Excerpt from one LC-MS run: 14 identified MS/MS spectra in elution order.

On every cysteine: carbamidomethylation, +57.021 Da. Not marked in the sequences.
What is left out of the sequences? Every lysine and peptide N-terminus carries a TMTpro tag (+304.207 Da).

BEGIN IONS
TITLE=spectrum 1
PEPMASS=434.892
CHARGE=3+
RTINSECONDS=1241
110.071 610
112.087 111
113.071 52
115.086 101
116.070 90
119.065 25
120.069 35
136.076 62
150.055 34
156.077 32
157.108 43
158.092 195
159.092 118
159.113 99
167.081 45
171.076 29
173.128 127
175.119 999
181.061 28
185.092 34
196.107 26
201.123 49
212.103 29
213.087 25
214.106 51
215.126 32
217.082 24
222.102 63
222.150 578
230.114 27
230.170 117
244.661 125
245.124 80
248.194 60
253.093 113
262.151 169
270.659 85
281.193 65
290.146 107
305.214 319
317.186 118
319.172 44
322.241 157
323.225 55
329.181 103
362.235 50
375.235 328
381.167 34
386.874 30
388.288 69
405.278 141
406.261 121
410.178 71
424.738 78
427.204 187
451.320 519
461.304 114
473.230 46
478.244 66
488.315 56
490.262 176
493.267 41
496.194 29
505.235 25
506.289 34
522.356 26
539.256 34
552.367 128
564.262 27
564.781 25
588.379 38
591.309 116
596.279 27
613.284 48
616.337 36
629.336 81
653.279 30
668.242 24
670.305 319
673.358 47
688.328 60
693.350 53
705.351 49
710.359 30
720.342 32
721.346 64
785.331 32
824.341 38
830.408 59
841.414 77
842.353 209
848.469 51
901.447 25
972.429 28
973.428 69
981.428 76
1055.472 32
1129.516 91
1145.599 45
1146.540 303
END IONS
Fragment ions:
110.07 imm. H
112.09 imm. R-NH3
157.11 y1-H2O
158.09 y1-NH3
159.09 imm. W
175.12 y1
214.11 y3^2
290.15 y2
305.21 intact tag
317.19 b3^2
381.17 int(GWH)
410.18 y3-NH3
427.20 y3
496.19 int(DGWH)
564.78 b7^2
613.28 y4
616.34 b3-NH3
653.28 y5-NH3
670.31 y5
673.36 b4-NH3
785.33 y6
824.34 y7-H2O
842.35 y7
Sequences that fit:
  RGDGWHDR (very strong)
Molecular formula: C49[13C]7H84N18[15N]2O16; Observed mass: 1301.654 Da; Order not fixed by the main ion series: none

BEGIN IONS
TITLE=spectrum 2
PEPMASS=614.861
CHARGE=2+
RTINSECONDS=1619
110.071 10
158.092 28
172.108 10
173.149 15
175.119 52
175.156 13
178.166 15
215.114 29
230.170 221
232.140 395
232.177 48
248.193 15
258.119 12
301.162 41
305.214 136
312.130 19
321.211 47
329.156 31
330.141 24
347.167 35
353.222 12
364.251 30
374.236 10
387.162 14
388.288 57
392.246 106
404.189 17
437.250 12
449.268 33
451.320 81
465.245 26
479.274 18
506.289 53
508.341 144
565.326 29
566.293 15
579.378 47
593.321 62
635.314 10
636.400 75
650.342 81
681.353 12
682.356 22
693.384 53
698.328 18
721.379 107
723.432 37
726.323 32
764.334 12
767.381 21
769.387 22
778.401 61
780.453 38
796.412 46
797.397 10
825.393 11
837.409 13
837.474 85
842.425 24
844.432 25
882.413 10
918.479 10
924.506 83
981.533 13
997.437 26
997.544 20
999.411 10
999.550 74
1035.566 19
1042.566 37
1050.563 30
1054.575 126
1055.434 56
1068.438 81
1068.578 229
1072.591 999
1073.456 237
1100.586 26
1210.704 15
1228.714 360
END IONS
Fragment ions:
305.21 intact tag
364.25 a1
392.25 b1
449.27 b2
451.32 y1
506.29 b3
508.34 y2
565.33 a4
579.38 y3
593.32 b4
636.40 y4
650.34 b5
693.38 a6
721.38 b6
723.43 y5
778.40 b7
780.45 y6
837.47 y7
1228.71 precursor
Sequences that fit:
  SGGSGAGK (very strong)
Molecular formula: C39[13C]14H91N11[15N]4O17; Observed mass: 1227.707 Da; Order not fixed by the main ion series: none

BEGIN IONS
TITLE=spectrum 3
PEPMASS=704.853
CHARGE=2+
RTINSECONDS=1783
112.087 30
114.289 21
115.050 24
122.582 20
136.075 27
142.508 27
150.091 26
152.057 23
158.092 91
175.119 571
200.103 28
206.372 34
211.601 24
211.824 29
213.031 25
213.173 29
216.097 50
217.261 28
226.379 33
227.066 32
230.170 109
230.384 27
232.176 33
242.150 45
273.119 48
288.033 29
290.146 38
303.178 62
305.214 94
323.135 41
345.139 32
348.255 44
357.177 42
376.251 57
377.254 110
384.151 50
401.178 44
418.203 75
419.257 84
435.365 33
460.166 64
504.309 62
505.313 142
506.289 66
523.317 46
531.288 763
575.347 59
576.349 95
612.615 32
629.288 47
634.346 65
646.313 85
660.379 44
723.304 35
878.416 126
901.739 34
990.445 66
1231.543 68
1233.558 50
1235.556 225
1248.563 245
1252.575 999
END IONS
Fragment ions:
112.09 imm. R-NH3
158.09 y1-NH3
175.12 y1
273.12 y2-NH3
290.15 y2
305.21 intact tag
345.14 int(SQE)
357.18 int(DLQ)
401.18 y3-NH3
418.20 y3
419.26 b1
460.17 int(SQED)
506.29 b2
531.29 y4
629.29 y5-NH3
634.35 b3
646.31 y5
878.42 b5
990.45 y8
Sequences that fit:
  NSQEDLQDR (very strong)
Molecular formula: C50[13C]7H94N16[15N]2O23; Observed mass: 1407.691 Da; Order not fixed by the main ion series: none

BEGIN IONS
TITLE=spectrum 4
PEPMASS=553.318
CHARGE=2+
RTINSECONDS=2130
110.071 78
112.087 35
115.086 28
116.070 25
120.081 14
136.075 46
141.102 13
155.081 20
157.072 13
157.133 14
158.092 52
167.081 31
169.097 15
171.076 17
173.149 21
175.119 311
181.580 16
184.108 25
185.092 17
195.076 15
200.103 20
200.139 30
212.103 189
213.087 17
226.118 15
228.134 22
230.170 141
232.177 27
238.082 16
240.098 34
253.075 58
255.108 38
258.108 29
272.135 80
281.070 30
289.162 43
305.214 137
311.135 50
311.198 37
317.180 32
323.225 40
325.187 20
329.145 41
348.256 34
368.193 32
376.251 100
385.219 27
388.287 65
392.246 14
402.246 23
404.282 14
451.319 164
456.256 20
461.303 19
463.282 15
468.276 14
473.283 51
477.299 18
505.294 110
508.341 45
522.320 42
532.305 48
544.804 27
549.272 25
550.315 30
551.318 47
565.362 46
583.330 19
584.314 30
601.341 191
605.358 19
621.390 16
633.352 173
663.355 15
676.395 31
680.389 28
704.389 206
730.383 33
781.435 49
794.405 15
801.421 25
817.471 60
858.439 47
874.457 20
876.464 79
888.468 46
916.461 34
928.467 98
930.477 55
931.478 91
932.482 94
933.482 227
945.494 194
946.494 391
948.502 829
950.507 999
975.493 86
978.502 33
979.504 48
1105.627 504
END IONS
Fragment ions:
112.09 imm. R-NH3
158.09 y1-NH3
175.12 y1
272.14 y2-NH3
289.16 y2
305.21 intact tag
311.14 int(EQA-H2O)
329.15 int(EQA)
348.26 a1
376.25 b1
385.22 y3-NH3
402.25 y3
456.26 y4-NH3
473.28 y4
477.30 a2
505.29 b2
544.80 precursor-NH3^2
584.31 y5-NH3
601.34 y5
605.36 a3
633.35 b3
676.40 a4
704.39 b4
730.38 y6
817.47 b5
1105.63 precursor
Sequences that fit:
  AEQALNR (very strong)
Molecular formula: C40[13C]7H81N13[15N]2O15; Observed mass: 1104.621 Da; Order not fixed by the main ion series: none

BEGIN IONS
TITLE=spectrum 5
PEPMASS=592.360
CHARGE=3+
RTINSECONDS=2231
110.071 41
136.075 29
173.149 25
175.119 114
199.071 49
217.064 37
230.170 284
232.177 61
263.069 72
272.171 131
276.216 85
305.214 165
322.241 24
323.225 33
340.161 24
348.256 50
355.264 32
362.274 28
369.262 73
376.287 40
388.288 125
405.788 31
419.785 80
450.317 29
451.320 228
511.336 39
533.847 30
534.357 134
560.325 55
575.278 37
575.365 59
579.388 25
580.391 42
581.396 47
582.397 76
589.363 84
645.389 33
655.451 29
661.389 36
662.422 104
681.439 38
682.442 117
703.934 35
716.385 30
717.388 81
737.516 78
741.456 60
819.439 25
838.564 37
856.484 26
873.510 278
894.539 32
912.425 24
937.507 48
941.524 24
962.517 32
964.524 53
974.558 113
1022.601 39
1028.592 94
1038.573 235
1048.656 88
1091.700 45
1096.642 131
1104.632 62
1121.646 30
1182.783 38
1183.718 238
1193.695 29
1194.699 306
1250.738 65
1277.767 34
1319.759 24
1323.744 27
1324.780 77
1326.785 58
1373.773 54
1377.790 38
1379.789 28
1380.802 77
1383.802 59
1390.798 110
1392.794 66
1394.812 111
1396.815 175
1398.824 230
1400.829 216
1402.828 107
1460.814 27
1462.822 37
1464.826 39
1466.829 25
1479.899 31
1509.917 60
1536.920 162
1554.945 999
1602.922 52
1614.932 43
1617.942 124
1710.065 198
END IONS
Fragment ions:
305.21 intact tag
369.26 b1^2
419.79 b2^2
451.32 y1
534.36 y2-CH4SO
589.36 b5^2
737.52 b1
838.56 b2
873.51 y5-CH4SO
937.51 y5
974.56 y6-CH4SO
Sequences that fit:
  KTPNQM[Oxidation]K (strong)
Molecular formula: C59[13C]21H138N14[15N]6O21S; Observed mass: 1774.058 Da; Order not fixed by the main ion series: P3-Q5

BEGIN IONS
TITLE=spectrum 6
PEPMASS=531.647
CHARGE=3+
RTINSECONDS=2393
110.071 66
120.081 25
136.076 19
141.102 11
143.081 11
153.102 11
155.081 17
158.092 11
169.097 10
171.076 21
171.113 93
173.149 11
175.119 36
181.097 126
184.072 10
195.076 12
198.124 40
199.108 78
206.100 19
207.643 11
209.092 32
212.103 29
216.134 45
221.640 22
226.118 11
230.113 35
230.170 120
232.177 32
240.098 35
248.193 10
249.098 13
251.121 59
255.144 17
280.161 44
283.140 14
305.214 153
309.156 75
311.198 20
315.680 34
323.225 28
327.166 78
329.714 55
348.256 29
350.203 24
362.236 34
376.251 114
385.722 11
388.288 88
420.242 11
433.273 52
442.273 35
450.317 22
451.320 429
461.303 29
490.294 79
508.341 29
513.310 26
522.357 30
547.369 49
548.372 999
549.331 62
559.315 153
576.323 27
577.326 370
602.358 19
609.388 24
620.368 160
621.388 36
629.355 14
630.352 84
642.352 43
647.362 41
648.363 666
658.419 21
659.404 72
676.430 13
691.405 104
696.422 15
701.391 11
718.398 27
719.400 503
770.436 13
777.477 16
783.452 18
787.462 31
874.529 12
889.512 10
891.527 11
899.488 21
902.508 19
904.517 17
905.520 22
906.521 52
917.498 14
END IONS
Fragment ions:
141.10 int(AP-CO)
143.08 int(AA)
169.10 int(AP)
171.11 int(PT-CO)
181.10 int(PT-H2O)
198.12 int(QP-CO)
199.11 int(PT)
212.10 int(TQ-H2O)
226.12 int(QP)
230.11 int(TQ)
305.21 intact tag
309.16 int(PTQ-H2O)
327.17 int(PTQ)
348.26 a1
376.25 b1
433.27 b2
451.32 y1
490.29 b3
548.37 y2
549.33 a4
559.32 b4-H2O
577.33 b4
620.37 a5
630.35 b5-H2O
648.36 b5
658.42 y3-H2O
659.40 y3-NH3
676.43 y3
691.41 a6
701.39 b6-H2O
719.40 b6
777.48 y4
874.53 y5
899.49 b8-H2O
917.50 b8
Sequences that fit:
  AGGSAAPTQPK (very strong)
Molecular formula: C57[13C]14H119N15[15N]4O21; Observed mass: 1591.919 Da; Order not fixed by the main ion series: none

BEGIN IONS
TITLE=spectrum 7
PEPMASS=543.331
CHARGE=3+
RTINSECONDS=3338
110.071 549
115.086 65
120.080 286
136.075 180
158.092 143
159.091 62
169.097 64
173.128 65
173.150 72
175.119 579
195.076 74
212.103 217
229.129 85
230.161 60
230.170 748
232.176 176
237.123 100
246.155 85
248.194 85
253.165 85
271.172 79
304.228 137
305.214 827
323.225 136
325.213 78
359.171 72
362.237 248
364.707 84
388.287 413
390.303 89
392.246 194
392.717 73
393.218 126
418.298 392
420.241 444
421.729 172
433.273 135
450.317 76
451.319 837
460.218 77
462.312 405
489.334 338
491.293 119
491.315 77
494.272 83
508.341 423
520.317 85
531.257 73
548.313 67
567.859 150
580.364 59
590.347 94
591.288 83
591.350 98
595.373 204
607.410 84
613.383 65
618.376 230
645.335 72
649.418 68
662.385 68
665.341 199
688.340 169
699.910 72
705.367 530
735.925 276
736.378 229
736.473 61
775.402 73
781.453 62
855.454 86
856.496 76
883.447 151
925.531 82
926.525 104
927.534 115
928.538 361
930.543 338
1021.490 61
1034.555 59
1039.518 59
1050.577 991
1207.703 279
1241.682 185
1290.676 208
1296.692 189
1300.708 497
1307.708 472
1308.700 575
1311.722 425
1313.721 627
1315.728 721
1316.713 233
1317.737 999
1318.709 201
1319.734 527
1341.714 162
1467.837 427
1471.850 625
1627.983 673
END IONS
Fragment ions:
120.08 imm. F
158.09 y1-NH3
175.12 y1
229.13 y2-NH3
246.16 y2
305.21 intact tag
392.25 b1
462.31 b3^2
491.32 b2
494.27 y4
567.86 b5^2
591.29 y5-NH3
688.34 y6-NH3
705.37 y6
1627.98 precursor
Sequences that fit:
  SVKPNFTAR (strong)
Molecular formula: C61[13C]14H124N16[15N]4O19; Observed mass: 1626.971 Da; Order not fixed by the main ion series: P4-N5, F6-T7

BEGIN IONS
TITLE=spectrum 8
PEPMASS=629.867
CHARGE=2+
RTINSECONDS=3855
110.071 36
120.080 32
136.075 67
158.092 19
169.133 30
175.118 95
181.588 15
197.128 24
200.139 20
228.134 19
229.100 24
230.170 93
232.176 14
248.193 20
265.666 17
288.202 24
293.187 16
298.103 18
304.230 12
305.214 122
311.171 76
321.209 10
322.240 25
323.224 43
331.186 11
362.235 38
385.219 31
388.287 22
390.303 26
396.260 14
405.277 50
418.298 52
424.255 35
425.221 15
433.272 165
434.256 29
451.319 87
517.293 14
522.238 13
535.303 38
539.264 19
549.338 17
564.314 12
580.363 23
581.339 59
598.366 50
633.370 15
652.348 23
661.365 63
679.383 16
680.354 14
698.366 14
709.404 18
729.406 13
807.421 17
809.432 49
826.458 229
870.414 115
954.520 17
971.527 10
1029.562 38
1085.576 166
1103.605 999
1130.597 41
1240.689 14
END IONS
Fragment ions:
158.09 y1-NH3
175.12 y1
288.20 y2
305.21 intact tag
311.17 int(PVN)
385.22 y3-NH3
405.28 a1
424.26 int(PVNI)
425.22 int(PMPV)
433.27 b1
539.26 int(PMPVN)
581.34 y5-NH3
598.37 y5
633.37 a3
652.35 int(PMPVNI)
661.37 b3
729.41 y6
809.43 y7-NH3
826.46 y7
971.53 b6
Sequences that fit:
  QPMPVNIR (very strong)
Molecular formula: C49[13C]7H96N14[15N]2O14S; Observed mass: 1257.719 Da; Order not fixed by the main ion series: P4-N6

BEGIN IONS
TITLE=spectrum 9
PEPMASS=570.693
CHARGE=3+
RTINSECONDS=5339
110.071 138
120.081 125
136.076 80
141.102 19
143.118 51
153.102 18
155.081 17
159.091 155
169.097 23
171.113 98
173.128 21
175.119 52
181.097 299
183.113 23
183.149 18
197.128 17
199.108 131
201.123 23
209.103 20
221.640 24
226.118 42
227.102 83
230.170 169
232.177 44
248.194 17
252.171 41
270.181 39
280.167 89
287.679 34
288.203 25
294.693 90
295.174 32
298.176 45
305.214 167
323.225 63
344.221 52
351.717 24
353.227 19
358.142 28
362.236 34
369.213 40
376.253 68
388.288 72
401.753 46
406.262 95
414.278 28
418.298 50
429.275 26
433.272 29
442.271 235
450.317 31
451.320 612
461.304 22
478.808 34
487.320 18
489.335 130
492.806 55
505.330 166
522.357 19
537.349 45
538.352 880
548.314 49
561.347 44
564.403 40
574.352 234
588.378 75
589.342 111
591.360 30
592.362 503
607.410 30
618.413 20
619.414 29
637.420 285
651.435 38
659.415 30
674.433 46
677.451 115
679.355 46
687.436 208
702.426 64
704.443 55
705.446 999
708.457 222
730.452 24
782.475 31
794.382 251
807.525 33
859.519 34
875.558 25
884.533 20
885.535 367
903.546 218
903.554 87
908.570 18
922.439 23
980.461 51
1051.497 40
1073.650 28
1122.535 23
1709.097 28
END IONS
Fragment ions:
143.12 int(VA-CO)
171.11 int(VA)
173.13 int(SL-CO)
181.10 int(PT-H2O)
183.11 int(SL-H2O)
199.11 int(PT)
201.12 int(SL)
270.18 int(VAV)
280.17 int(SLP-H2O)
298.18 int(SLP)
305.21 intact tag
369.21 int(PTVA)
406.26 b1
451.32 y1
487.32 b2-H2O
505.33 b2
538.35 y2
574.35 b3-H2O
592.36 b3
619.41 y3-H2O
637.42 y3
677.45 a4
687.44 b4-H2O
705.45 b4
708.46 y4
807.53 y5
885.54 b6-H2O
903.55 b6
908.57 y6
1073.65 b8
Sequences that fit:
  TVSLPTVAVSK (very strong)
Molecular formula: C65[13C]14H138N14[15N]4O22; Observed mass: 1709.057 Da; Order not fixed by the main ion series: none
Another precursor seems to contribute: GWMDWAAHK, charge 3, m/z 570.64; its peaks: b2 548.31, y2 588.38, y3 659.42, b3 679.36, y4 730.45, b4 794.38, b5 980.46, b6 1051.50, b7 1122.54

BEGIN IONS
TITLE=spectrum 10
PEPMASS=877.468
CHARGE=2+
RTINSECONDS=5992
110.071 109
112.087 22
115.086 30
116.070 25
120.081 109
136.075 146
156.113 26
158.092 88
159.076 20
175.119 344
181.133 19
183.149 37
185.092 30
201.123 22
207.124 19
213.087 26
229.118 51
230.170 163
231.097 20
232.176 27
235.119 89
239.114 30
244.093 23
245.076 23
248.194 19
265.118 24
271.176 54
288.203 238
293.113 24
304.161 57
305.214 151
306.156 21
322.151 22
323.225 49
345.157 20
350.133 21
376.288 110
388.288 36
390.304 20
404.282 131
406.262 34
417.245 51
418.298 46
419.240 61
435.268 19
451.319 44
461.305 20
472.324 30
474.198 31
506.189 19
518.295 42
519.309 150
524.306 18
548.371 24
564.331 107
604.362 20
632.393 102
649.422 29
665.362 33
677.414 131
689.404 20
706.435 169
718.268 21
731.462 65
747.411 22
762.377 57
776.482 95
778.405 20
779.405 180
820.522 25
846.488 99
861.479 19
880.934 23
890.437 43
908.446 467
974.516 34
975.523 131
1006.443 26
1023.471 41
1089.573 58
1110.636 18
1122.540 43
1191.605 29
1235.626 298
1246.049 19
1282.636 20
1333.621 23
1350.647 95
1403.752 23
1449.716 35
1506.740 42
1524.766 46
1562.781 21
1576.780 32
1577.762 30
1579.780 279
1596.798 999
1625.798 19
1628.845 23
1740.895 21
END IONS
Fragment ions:
112.09 imm. R-NH3
120.08 imm. F
158.09 y1-NH3
175.12 y1
201.12 int(DL-CO)
213.09 int(TE-H2O)
229.12 int(DL)
231.10 int(TE)
244.09 int(EN)
245.08 int(DE)
271.18 y2-NH3
288.20 y2
305.21 intact tag
376.29 a1
404.28 b1
417.25 y3
506.19 int(DENF)
518.30 y4
519.31 b2
632.39 b3
665.36 y5
731.46 b4
762.38 y6-NH3
779.41 y6
846.49 b5
890.44 y7-H2O
908.45 y7
975.52 b6
1006.44 y8-NH3
1023.47 y8
1089.57 b7
1122.54 y9
1235.63 y10
1333.62 y11-NH3
1350.65 y11
1449.72 b10-NH3
1562.78 b11-NH3
Sequences that fit:
  VDLVDENFTELR (very strong)
Molecular formula: C71[13C]7H125N17[15N]2O26; Observed mass: 1752.921 Da; Order not fixed by the main ion series: none

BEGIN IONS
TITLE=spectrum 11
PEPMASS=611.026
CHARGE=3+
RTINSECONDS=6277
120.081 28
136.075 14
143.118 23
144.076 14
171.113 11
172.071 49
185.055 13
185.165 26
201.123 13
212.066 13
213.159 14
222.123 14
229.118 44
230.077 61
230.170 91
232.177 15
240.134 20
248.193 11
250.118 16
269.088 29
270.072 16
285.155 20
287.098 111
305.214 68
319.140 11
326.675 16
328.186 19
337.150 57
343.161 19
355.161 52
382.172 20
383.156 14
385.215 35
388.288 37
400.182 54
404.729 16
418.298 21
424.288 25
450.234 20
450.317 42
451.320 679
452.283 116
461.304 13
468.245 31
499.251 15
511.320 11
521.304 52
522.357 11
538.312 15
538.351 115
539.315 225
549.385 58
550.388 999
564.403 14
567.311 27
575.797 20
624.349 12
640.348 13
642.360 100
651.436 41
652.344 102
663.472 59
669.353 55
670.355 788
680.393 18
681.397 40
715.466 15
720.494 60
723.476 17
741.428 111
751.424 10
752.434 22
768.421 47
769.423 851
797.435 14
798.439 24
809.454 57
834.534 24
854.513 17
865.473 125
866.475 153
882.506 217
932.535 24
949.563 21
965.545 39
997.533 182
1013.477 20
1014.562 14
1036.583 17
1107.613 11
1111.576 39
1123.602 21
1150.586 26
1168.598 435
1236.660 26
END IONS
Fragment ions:
120.08 imm. F
143.12 int(GI-CO)
144.08 int(NG-CO)
171.11 int(GI)
172.07 int(NG)
185.17 int(VI-CO)
201.12 int(ID-CO)
213.16 int(VI)
229.12 int(ID)
230.08 int(DN)
285.16 int(NGI)
287.10 int(DNG)
305.21 intact tag
328.19 int(VID)
343.16 int(IDN)
400.18 int(IDNG)
424.29 a1
451.32 y1
452.28 b1
511.32 a2
521.30 b2-H2O
539.32 b2
550.39 y2
642.36 a3
652.34 b3-H2O
663.47 y3
670.36 b3
681.40 y10-H2O^2
720.49 y4
741.43 a4
769.42 b4
834.53 y5
854.51 a5
882.51 b5
932.54 y6-NH3
949.56 y6
997.53 b6
1111.58 b7
1150.59 b8-H2O
1168.60 b8
Sequences that fit:
  FSMVIDNGIVK (very strong)
Molecular formula: C71[13C]14H141N15[15N]4O22S; Observed mass: 1830.056 Da; Order not fixed by the main ion series: none

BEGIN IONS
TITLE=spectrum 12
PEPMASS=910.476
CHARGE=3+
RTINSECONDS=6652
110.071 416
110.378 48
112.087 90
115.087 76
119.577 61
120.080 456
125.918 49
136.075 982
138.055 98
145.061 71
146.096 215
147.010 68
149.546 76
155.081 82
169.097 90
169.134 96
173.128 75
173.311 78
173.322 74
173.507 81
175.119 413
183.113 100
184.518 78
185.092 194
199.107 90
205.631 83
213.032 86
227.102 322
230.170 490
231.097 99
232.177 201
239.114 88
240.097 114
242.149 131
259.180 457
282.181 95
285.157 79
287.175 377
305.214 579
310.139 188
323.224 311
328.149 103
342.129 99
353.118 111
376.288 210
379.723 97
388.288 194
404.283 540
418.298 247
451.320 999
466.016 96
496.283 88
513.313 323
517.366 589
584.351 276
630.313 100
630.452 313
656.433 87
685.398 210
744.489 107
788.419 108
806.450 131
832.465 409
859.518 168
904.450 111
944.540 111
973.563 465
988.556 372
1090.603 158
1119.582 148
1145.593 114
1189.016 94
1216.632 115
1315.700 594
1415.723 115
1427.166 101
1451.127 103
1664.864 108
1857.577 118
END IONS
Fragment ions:
112.09 imm. R-NH3
120.08 imm. F
136.08 imm. Y
169.10 int(AP)
175.12 y1
199.11 int(PE-CO)
227.10 int(PE)
231.10 int(ET)
242.15 int(LAG)
282.18 int(APL)
305.21 intact tag
310.14 int(PET-H2O)
328.15 int(PET)
342.13 int(DPE)
376.29 a1
404.28 b1
496.28 y5-NH3
513.31 y5
517.37 b2
584.35 y6
630.45 b3
685.40 y7
744.49 b4
832.47 y8
859.52 b5
973.56 b7
988.56 y10
1315.70 y13
Sequences that fit:
  VLLNDGGYYDPETGVFTAPLAGR (very strong)
Molecular formula: C118[13C]7H190N28[15N]2O38; Observed mass: 2728.406 Da; Order not fixed by the main ion series: Y8-D10, P11-T13, G14-V15, P19-G22

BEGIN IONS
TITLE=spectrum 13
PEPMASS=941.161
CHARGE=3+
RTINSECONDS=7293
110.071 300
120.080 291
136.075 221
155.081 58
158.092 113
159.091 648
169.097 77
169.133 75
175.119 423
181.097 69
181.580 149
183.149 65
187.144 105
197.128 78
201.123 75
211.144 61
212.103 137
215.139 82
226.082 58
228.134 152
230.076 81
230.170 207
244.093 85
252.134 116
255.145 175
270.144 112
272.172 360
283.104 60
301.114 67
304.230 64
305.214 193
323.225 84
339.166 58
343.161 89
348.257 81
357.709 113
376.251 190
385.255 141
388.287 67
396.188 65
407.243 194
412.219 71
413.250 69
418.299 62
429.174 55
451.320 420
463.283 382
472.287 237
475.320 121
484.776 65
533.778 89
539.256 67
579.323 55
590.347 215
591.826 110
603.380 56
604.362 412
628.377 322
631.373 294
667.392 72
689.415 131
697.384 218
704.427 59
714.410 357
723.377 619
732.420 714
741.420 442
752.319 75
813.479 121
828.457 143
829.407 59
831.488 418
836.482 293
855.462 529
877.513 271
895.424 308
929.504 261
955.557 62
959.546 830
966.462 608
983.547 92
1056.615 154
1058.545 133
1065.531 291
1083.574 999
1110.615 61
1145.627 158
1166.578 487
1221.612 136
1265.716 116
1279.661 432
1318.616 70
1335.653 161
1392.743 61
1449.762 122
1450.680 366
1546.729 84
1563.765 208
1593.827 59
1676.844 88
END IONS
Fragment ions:
136.08 imm. Y
158.09 y1-NH3
159.09 imm. W
169.10 int(PA)
175.12 y1
183.15 int(LP-CO)
201.12 int(TV)
211.14 int(LP)
228.13 y4-NH3^2
230.08 int(DN)
252.13 int(PAT-H2O)
255.15 y2-NH3
270.14 int(PAT)
272.17 y2
305.21 intact tag
343.16 int(LDN)
348.26 a1
376.25 b1
385.26 y3
463.28 b2
472.29 y4
603.38 a4
628.38 y6
631.37 b4
704.43 a5
714.41 b5-H2O
732.42 b5
813.48 b6-H2O
828.46 y8
831.49 b6
929.50 y9
959.55 b7
1058.55 y10
1145.63 b8
1221.61 y11
1318.62 y12-NH3
1335.65 y12
1450.68 y13
1546.73 y14-NH3
1563.77 y14
1676.84 y15
Sequences that fit:
  ASPATVQWLLDNYETAEGVSLPR (very strong)
Molecular formula: C120[13C]7H198N30[15N]2O40; Observed mass: 2820.461 Da; Order not fixed by the main ion series: P3-A4, A16-E17, G18-V19

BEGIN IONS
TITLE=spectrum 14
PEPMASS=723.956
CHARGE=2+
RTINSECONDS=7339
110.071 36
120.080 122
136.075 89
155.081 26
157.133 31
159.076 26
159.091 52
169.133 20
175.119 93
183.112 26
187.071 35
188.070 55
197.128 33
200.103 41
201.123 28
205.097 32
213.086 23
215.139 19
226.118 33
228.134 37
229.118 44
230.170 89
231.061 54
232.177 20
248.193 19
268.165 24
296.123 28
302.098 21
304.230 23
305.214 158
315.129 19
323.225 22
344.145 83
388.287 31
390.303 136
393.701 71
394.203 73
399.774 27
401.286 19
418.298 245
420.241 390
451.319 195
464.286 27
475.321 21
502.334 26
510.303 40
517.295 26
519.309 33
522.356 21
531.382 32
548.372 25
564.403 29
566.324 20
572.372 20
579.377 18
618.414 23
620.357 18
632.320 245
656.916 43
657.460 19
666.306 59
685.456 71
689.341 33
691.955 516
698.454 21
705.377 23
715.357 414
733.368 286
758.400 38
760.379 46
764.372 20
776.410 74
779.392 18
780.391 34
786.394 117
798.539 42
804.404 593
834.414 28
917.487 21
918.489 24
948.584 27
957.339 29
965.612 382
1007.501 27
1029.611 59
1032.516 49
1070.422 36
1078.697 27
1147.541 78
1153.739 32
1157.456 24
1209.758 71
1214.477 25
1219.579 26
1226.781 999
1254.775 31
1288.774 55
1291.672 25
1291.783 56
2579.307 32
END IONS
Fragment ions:
175.12 y1
305.21 intact tag
390.30 a1
401.29 y3
418.30 b1
502.33 y4
572.37 b3
657.46 a4
685.46 b4
691.96 precursor-CH4SO^2
698.45 y6-CH4SO
798.54 b5
965.61 y9-CH4SO
1029.61 y9
1254.78 b9-H2O
Sequences that fit:
  LPGLLM[Oxidation]TIIR (strong)
Molecular formula: C60[13C]7H120N14[15N]2O16S; Observed mass: 1445.897 Da; Order not fixed by the main ion series: P2-G3

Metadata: Sample source (organism): Mus musculus. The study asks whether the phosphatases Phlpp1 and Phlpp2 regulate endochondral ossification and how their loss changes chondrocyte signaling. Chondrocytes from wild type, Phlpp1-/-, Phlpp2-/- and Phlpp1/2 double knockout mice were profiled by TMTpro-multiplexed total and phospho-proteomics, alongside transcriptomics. Conditions of this sample: material: chondrocytes; extract: total protein (unenriched); fraction: 05. Digestion enzyme: trypsin. Spectra from Orbitrap Fusion Lumos.